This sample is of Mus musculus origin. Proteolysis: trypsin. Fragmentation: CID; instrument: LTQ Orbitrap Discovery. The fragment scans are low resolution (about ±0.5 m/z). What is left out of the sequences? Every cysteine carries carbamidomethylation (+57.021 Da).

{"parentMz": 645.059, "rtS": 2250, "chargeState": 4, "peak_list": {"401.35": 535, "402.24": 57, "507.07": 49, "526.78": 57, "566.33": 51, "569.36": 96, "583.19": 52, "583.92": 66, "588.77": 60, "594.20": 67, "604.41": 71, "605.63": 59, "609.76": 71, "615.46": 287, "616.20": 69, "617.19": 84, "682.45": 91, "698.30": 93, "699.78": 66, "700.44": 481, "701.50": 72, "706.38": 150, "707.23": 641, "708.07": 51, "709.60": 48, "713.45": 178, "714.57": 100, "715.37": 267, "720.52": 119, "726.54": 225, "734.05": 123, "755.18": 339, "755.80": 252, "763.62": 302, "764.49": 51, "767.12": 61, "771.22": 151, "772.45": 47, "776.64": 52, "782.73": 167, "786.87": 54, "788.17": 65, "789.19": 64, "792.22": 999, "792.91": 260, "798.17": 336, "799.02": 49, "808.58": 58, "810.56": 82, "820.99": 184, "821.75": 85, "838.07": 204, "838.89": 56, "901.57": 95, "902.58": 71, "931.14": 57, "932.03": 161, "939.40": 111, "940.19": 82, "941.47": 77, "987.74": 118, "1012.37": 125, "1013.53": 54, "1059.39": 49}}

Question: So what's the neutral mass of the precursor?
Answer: From (m/z − 1.00728) × 4 we get 2576.207 Da.

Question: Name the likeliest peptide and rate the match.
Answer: WQM[+15.9949]ALYKDLPNRTEDPSDPER
Chance of being right: 99%

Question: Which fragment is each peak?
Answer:
401.35 y3
402.24 y3 isotope
700.44 y6
701.50 y6 isotope
707.23 y12++
726.54 b18+++
755.18 y19+++
763.62 y13++
767.12 b12++
820.99 y14++
939.40 b15++

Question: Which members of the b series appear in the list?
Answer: b12, b15 and b18.